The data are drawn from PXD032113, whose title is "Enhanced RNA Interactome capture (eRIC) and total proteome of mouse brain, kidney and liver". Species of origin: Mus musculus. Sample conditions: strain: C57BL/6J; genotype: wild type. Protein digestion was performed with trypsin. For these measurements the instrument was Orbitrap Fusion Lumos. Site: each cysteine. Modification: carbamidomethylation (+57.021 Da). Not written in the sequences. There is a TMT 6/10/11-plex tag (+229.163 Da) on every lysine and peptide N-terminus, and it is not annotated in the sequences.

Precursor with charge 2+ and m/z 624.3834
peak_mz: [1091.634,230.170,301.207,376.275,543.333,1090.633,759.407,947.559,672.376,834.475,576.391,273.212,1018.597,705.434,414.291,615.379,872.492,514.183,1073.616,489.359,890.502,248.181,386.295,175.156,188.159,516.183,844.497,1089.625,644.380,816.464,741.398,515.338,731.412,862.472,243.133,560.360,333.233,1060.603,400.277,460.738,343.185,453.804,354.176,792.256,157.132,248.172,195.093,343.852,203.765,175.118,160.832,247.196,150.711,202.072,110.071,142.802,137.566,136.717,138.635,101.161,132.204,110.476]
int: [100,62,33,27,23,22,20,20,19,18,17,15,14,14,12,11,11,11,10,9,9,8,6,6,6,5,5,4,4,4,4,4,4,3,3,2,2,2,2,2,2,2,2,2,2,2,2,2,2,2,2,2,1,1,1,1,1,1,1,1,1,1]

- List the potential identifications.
  ALEESLK
Posterior probability: 99%

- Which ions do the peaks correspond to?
  230.17 (cleaved tag) | 243.13 (internal LE) | 273.21 (a1) | 301.21 (b1) | 376.28 (y1) | 386.30 (a2) | 414.29 (b2) | 489.36 (y2) | 515.34 (a3) | 543.33 (b3) | 576.39 (y3) | 615.38 (prec-H2O 2+) | 644.38 (a4) | 672.38 (b4) | 705.43 (y4) | 731.41 (a5) | 741.40 (b5-H2O) | 759.41 (b5) | 816.46 (y5-H2O) | 834.48 (y5) | 844.50 (a6) | 872.49 (b6) | 947.56 (y6)

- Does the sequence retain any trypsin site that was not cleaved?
  No.